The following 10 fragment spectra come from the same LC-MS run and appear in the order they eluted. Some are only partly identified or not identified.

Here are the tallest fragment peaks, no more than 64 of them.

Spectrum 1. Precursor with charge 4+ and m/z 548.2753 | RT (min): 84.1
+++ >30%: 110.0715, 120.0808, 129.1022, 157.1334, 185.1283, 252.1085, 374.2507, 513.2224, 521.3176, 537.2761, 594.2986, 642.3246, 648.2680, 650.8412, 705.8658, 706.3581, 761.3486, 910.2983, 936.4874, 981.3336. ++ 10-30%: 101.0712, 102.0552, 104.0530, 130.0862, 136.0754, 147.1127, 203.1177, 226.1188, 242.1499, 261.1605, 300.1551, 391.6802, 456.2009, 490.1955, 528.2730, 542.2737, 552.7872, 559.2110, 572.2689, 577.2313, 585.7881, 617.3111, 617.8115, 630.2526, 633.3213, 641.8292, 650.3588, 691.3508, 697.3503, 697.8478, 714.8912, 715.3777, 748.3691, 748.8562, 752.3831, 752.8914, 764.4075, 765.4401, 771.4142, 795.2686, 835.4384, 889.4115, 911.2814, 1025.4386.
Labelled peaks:
147.1127	y1 +K
374.2507	y3 +AR
521.3176	y4 +F
261.1605	y4(2+)
650.3588	y5 +E
764.4075	y6 +N
835.4384	y7 +A
936.4874	y8 +T
537.2761	y9(2+) +H
594.2986	y10(2+) +N
650.8412	y11(2+) +L
771.4142	y13(2+) +LQ
490.1955	b4
577.2313	b5 +S
648.2680	b6 +A
761.3486	b7 +L
889.4115	b8 +Q
129.1022	y1-H2O
130.0862	y1-NH3
528.2730	y9-H2O(2+)
585.7881	y10-NH3(2+)
641.8292	y11-H2O(2+)
642.3246	y11-NH3(2+)
705.8658	y12-H2O(2+)
706.3581	y12-NH3(2+)
559.2110	b5-H2O
630.2526	b6-H2O
157.1334	int(AL-CO)
185.1283	int(AL)
242.1499	int(LQ)
252.1085	int(NH)
101.0712	immonium Q
102.0552	immonium E
104.0530	immonium M
110.0715	immonium H
120.0808	immonium F
Sequence: KMDDSALQLNHTANEFARK as its M+1 isotope (confidence 99%)
Matched intensity: 69%
Backbone bonds with an ion: 14 of 18
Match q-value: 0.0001
Protein match: Sorting nexin-18 (SNX18, Q96RF0)
Taxon: Homo sapiens

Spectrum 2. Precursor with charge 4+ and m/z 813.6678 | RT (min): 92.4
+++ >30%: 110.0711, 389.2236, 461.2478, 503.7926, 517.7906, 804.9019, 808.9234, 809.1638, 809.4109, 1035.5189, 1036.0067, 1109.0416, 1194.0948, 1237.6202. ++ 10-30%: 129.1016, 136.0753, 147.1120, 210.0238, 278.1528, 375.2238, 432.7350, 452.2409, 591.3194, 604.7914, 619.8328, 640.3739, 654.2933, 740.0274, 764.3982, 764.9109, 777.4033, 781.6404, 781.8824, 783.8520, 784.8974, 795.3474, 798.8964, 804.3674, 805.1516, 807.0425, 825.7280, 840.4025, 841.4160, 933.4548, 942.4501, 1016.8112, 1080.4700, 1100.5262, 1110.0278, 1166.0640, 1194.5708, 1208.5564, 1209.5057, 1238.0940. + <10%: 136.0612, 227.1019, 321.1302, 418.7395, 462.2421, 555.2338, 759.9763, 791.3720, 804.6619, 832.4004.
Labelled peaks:
147.1120	y1 +K
452.2409	y12(3+)
840.4025	y15(2+) +SHT
933.4548	y17(2+) +SV
1035.5189	y19(2+) +GF
1109.0416	y20(2+) +F
777.4033	y21(3+) +I
1194.0948	y22(2+) +G
1237.6202	y23(2+) +S
640.3739	b5
389.2236	b6(2+) +H
432.7350	b7(2+) +S
461.2478	b8(2+) +G
517.7906	b9(2+) +I
591.3194	b10(2+) +F
619.8328	b11(2+) +G
129.1016	y1-H2O
1100.5262	y20-NH3(2+)
808.9234	precursor-H2O(4+)
809.1638	precursor-NH3(4+)
110.0711	immonium H
809.4109	precursor-NH3(4+) isotope
Sequence: RLLQEHSGIFGFSVSHTTRNPRPGEENGK as its M+1 isotope (confidence 90%)
Matched intensity: 56%
Backbone bonds with an ion: 11 of 28
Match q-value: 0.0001
Protein match: Guanylate kinase (GUK1, Q16774)
Taxon: Homo sapiens

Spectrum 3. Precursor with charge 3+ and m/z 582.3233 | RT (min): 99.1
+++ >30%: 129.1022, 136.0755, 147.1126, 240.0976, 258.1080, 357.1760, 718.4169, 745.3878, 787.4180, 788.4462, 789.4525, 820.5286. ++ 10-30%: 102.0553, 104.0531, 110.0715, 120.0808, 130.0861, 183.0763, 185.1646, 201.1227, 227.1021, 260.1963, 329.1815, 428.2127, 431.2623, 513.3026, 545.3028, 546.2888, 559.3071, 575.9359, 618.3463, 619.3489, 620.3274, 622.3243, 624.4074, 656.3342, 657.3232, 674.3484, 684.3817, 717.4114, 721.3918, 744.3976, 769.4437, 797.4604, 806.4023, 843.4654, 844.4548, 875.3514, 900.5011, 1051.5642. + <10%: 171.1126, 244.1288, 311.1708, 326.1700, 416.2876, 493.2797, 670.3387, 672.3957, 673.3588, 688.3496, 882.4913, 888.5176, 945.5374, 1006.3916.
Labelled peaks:
147.1126	y1 +K
260.1963	y2 +I
431.2623	y4 +GN
546.2888	y5 +N[Deamidated]
674.3484	y6 +Q
745.3878	y7 +A
844.4548	y8 +V
688.3496	b6
787.4180	b7 +V
900.5011	b8 +L
129.1022	y1-H2O
130.0861	y1-NH3
657.3232	y6-NH3
670.3387	b6-H2O
882.4913	b8-H2O
201.1227	a2
102.0553	immonium E
Sequence: DLKETTVLVAQN[Deamidated]GNIK as its M+1 isotope (confidence 85%)
Matched intensity: 32%
Backbone bonds with an ion: 9 of 15
Protein match: Versican core protein (VCAN, P13611)
Taxon: Homo sapiens

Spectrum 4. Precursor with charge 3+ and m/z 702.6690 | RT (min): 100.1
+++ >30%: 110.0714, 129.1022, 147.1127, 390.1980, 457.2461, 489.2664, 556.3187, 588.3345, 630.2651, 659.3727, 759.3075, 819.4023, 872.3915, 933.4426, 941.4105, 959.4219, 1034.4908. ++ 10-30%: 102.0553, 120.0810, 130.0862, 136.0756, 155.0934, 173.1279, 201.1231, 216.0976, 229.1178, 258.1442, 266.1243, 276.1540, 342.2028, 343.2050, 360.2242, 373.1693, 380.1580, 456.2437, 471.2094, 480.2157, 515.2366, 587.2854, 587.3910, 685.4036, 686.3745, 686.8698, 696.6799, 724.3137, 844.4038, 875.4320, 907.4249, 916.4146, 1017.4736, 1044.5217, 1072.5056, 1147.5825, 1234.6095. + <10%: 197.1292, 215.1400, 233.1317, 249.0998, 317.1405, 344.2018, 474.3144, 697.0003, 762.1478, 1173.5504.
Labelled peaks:
147.1127	y1 +K
276.1540	y2 +E
390.1980	y3 +N
489.2664	y4 +V
588.3345	y5 +V
659.3727	y6 +A
819.4023	y7 +C[Carbamidomethyl]
933.4426	y8 +N
1034.4908	y9 +T
1147.5825	y10 +L
1234.6095	y11 +S
317.1405	b2 +RC[Carbamidomethyl]
515.2366	b4 +PT
630.2651	b5 +D
759.3075	b6 +E
380.1580	b6(2+)
872.3915	b7 +L
959.4219	b8 +S
480.2157	b8(2+)
1072.5056	b9 +L
1173.5504	b10 +T
587.2854	b10(2+)
724.3137	b12(2+) +NC[Carbamidomethyl]
129.1022	y1-H2O
130.0862	y1-NH3
258.1442	y2-H2O
373.1693	y3-NH3
916.4146	y8-NH3
1017.4736	y9-NH3
941.4105	b8-H2O
471.2094	b8-H2O(2+)
697.0003	precursor-NH3(3+)
173.1279	int(LS-CO)
197.1292	int(LT-H2O)
201.1231	int(LS)
215.1400	int(LT)
216.0976	int(TN)
102.0553	immonium E
Sequence: RC[Carbamidomethyl]PTDELSLTNC[Carbamidomethyl]AVVNEK (confidence 99%)
Matched intensity: 72%
Backbone bonds with an ion: 15 of 17
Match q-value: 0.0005
Protein match: Vesicle-fusing ATPase (NSF, P46459)
Taxon: Homo sapiens

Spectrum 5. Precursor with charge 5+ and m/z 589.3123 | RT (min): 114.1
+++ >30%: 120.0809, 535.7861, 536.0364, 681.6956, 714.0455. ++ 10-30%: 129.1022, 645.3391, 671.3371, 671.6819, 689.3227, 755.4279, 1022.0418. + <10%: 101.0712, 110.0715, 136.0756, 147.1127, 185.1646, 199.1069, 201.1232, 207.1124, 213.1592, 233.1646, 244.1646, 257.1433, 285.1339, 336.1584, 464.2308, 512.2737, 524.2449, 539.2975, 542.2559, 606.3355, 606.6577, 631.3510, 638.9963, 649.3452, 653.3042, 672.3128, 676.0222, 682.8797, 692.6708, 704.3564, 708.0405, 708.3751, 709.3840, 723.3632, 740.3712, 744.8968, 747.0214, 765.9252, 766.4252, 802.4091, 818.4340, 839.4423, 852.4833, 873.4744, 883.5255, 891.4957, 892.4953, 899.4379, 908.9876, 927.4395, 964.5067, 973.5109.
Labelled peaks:
147.1127	y1 +K
539.2975	y8(2+)
645.3391	y10(2+) +PD
709.3840	y11(2+) +K
765.9252	y12(2+) +L
873.4744	y14(2+) +SQ
908.9876	y15(2+) +A
606.3355	y15(3+)
973.5109	y16(2+) +E
649.3452	y16(3+)
1022.0418	y17(2+) +P
681.6956	y17(3+)
714.0455	y18(3+) +P
542.2559	b6
689.3227	b7 +F
802.4091	b8 +L
129.1022	y1-H2O
964.5067	y16-H2O(2+)
524.2449	b6-H2O
101.0712	a1
199.1069	int(PT)
120.0809	immonium F
766.4252	y12(2+) isotope
Sequence: QGAPTSFLPPEASQLKPDRQQFQSRK as its M+1 isotope (confidence 90%)
Matched intensity: 55%
Backbone bonds with an ion: 12 of 25
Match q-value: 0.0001
Protein match: Heterogeneous nuclear ribonucleoprotein U-like protein 1 (HNRNPUL1, Q9BUJ2)
Taxon: Homo sapiens

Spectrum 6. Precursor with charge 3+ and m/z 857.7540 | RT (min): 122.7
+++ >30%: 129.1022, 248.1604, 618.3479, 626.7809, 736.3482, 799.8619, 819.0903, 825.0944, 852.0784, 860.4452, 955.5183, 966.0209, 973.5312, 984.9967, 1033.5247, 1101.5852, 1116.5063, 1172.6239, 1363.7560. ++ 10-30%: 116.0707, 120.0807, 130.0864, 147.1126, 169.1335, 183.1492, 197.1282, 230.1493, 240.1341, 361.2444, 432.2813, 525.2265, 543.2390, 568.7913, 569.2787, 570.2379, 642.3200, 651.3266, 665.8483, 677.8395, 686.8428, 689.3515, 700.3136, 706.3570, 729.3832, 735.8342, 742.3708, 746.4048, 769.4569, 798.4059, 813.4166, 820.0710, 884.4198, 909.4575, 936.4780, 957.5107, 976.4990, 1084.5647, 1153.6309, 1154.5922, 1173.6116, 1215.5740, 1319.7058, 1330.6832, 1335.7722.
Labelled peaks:
147.1126	y1 +K
248.1604	y2 +T
361.2444	y3 +I
432.2813	y4 +A
618.3479	y6 +GE
746.4048	y7 +Q
860.4452	y8 +N
973.5312	y9 +L
1101.5852	y10 +Q
1172.6239	y11 +A
1319.7058	y12 +F
966.0209	y18(2+)
570.2379	b10(2+)
626.7809	b11(2+) +L
700.3136	b12(2+) +F
735.8342	b13(2+) +A
799.8619	b14(2+) +Q
129.1022	y1-H2O
130.0864	y1-NH3
116.0707	y2-NH3(2+)
729.3832	y7-NH3
955.5183	y9-H2O
1084.5647	y10-NH3
957.5107	y18-NH3(2+)
240.1341	b2-H2O
543.2390	b5-H3PO4
651.3266	b12-H3PO4(2+)
686.8428	b13-H3PO4(2+)
230.1493	a2
825.0944	precursor-H3PO4(3+)
852.0784	precursor-NH3(3+)
120.0807	immonium F
Sequence: KEESS[Phospho]PSRSALFAQLNQGEAITK (confidence 80%) or KEES[Phospho]SPSRSALFAQLNQGEAITK (confidence 20%)
Protein match: Adenylyl cyclase-associated protein 2 (CAP2, P40123)
Taxon: Homo sapiens

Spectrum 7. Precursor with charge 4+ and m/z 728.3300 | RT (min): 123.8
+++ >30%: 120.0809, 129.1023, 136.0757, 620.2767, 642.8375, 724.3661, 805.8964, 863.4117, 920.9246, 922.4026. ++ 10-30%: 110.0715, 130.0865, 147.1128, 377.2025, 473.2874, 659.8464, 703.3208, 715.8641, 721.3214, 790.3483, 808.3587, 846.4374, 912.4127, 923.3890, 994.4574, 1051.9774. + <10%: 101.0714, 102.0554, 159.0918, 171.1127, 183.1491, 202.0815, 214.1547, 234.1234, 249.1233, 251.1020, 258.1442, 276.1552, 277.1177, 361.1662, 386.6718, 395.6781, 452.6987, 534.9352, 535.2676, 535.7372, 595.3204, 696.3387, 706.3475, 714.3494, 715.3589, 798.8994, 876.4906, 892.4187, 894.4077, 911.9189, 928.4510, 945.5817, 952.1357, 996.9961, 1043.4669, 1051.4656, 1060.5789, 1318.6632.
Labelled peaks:
147.1128	y1 +K
276.1552	y2 +E
377.2025	y3 +T
945.5817	y8
473.2874	y8(2+)
595.3204	y10(2+) +ED
659.8464	y11(2+) +E
724.3661	y12(2+) +E
805.8964	y13(2+) +Y
863.4117	y14(2+) +D
920.9246	y15(2+) +D
994.4574	y16(2+) +F
620.2767	b6
721.3214	b7 +T
361.1662	b7(2+)
808.3587	b8 +S
922.4026	b9 +N
129.1023	y1-H2O
130.0865	y1-NH3
258.1442	y2-H2O
715.3589	y12-H2O(2+)
911.9189	y15-H2O(2+)
912.4127	y15-NH3(2+)
703.3208	b7-H2O
790.3483	b8-H2O
395.6781	b8-H2O(2+)
452.6987	b9-H2O(2+)
894.4077	a9
202.0815	int(SN)
102.0554	immonium E
120.0809	immonium F
136.0757	immonium Y
715.8641	y12-H2O(2+) isotope
Sequence: FRGSGDTSNFDDYEEEDIRVSITEK as its M+1 isotope (confidence 55%) or FRGSGDTSN[Deamidated]FDDYEEEDIRVSITEK (confidence 40%)
Protein match: cAMP-dependent protein kinase catalytic subunit beta (PRKACB, P22694)
Taxon: Homo sapiens

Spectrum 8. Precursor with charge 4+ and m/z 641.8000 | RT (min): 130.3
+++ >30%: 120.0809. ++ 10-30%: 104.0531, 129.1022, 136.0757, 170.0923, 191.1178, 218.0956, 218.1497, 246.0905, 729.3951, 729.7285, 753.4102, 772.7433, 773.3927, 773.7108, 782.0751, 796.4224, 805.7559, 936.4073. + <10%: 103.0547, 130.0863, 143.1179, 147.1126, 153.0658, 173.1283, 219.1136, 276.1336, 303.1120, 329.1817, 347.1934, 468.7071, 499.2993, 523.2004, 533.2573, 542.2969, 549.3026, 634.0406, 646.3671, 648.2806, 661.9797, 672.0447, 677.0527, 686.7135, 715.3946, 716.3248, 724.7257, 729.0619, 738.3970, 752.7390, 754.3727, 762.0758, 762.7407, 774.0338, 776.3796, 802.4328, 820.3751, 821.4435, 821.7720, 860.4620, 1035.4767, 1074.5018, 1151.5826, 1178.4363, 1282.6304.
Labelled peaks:
147.1126	y1 +K
218.1497	y2 +A
347.1934	y3 +E
533.2573	y5 +AD
648.2806	y6 +D
776.3796	y7 +K
936.4073	y8 +C[Carbamidomethyl]
468.7071	y8(2+)
1035.4767	y9 +V
661.9797	y18(3+)
246.0905	b2 +NM
303.1120	b3 +G
129.1022	y1-H2O
130.0863	y1-NH3
329.1817	y3-H2O
218.0956	a2
276.1336	int(GAF)
104.0531	immonium M
120.0809	immonium F
136.0757	immonium Y
Sequence: NMGLYGERVGAFTMVC[Carbamidomethyl]KDADEAK as its M+2 isotope (confidence 99%)
Matched intensity: 42%
Backbone bonds with an ion: 11 of 22
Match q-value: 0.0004
Protein match: Aspartate aminotransferase, mitochondrial (GOT2, P00505)
Taxon: Homo sapiens

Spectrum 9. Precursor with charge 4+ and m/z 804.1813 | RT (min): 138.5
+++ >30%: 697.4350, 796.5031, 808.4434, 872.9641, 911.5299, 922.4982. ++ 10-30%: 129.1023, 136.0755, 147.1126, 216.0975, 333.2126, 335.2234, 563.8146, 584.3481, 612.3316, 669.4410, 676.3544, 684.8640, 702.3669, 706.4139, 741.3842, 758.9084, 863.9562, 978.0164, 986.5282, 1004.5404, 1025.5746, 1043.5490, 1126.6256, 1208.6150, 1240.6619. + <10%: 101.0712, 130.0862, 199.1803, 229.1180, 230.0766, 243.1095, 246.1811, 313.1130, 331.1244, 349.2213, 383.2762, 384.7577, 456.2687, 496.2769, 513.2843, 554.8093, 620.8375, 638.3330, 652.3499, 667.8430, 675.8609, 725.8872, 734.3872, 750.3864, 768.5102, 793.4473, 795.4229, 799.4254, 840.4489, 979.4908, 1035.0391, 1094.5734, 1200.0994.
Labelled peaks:
147.1126	y1 +K
246.1811	y2 +V
333.2126	y3 +S
496.2769	y4 +Y
706.4139	y6 +PL
793.4473	y7 +S
1004.5404	y9 +PN
638.3330	y11(2+) +RD
702.3669	y12(2+) +Q
758.9084	y13(2+) +L
808.4434	y14(2+) +V
872.9641	y15(2+) +E
922.4982	y16(2+) +V
986.5282	y17(2+) +Q
1043.5490	y18(2+) +N
1208.6150	y21(2+) +DNT
383.2762	b3 +LIR
584.3481	b5 +SN
697.4350	b6 +L
349.2213	b6(2+)
796.5031	b7 +V
911.5299	b8 +D
456.2687	b8(2+)
1025.5746	b9 +N
1126.6256	b10 +T
563.8146	b10(2+)
1240.6619	b11 +N
620.8375	b11(2+)
684.8640	b12(2+) +Q
129.1023	y1-H2O
130.0862	y1-NH3
863.9562	y15-H2O(2+)
978.0164	y17-NH3(2+)
1035.0391	y18-NH3(2+)
1200.0994	y21-NH3(2+)
554.8093	b10-H2O(2+)
675.8609	b12-H2O(2+)
676.3544	b12-NH3(2+)
725.8872	b13-NH3(2+)
199.1803	a2
669.4410	a6
768.5102	a7
799.4254	precursor-NH3(4+)
216.0975	int(NT)
229.1180	int(VE)
230.0766	int(DN)
243.1095	int(NQ)
313.1130	int(DNT-H2O)
331.1244	int(DNT)
101.0712	immonium Q
136.0755	immonium Y
Sequence: LIRSNLVDNTNQVEVLQRDPNSPLYSVK as its M+2 isotope (confidence 99%)
Matched intensity: 89%
Backbone bonds with an ion: 21 of 27
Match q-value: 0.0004

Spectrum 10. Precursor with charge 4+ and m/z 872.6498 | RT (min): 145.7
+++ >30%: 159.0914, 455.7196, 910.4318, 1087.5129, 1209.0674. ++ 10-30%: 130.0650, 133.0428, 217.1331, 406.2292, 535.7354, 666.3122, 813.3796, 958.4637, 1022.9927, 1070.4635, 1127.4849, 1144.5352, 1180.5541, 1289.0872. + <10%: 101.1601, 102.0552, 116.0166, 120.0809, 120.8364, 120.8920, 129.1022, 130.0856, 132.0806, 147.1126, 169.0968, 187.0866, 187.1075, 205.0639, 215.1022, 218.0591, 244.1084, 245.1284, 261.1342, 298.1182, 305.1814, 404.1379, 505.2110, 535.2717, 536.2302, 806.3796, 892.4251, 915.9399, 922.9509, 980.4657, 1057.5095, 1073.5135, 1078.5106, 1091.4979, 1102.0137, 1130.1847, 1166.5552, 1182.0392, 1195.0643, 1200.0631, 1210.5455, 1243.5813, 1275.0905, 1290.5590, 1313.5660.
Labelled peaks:
147.1126	y1 +K
305.1814	y3 +SA
406.2292	y4 +T
535.2717	y5 +E
666.3122	y6 +M
813.3796	y7 +F
910.4318	y8 +P
455.7196	y8(2+)
1070.4635	y9 +C[Carbamidomethyl]
535.7354	y9(2+)
1127.4849	y10 +G
1313.5660	y11 +W
1091.4979	y29(3+)
215.1022	b2 +VD
1057.5095	b9
922.9509	b17(2+)
1022.9927	b19(2+) +AE
1087.5129	b20(2+) +E
1180.5541	b21(2+) +W
1209.0674	b22(2+) +G
806.3796	b22(3+)
1289.0872	b23(2+) +C[Carbamidomethyl]
129.1022	y1-H2O
130.0856	y1-NH3
892.4251	y8-H2O
1078.5106	b20-H2O(2+)
1200.0631	b22-H2O(2+)
187.1075	a2
217.1331	int(PF-CO)
218.0591	int(GC[Carbamidomethyl])
244.1084	int(WG)
245.1284	int(PF)
404.1379	int(WGC[Carbamidomethyl])
505.2110	int(PFME)
102.0552	immonium E
120.0809	immonium F
133.0428	immonium C(cam)
159.0914	immonium W
Sequence: VDLESEREVSSSEGRALAEEWGC[Carbamidomethyl]PFMETSAK as its M+1 isotope (confidence 99%)
Matched intensity: 80%
Backbone bonds with an ion: 14 of 30
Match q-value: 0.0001
Protein match: Ras-related protein Rap-2a (RAP2A, P10114)
Taxon: Homo sapiens

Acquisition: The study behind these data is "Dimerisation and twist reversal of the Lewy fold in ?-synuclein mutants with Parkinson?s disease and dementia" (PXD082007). Source species: Homo sapiens. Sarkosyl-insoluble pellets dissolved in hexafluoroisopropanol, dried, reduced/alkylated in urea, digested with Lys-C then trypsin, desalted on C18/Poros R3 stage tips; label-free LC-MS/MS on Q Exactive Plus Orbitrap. Recorded for this sample: material: brain; extract: sarkosyl-insoluble fraction; clinical group: Parkinson's disease; method: label-free LC-MS/MS, Q Exactive Plus. Protease: trypsin. The peptide ions were fragmented by HCD.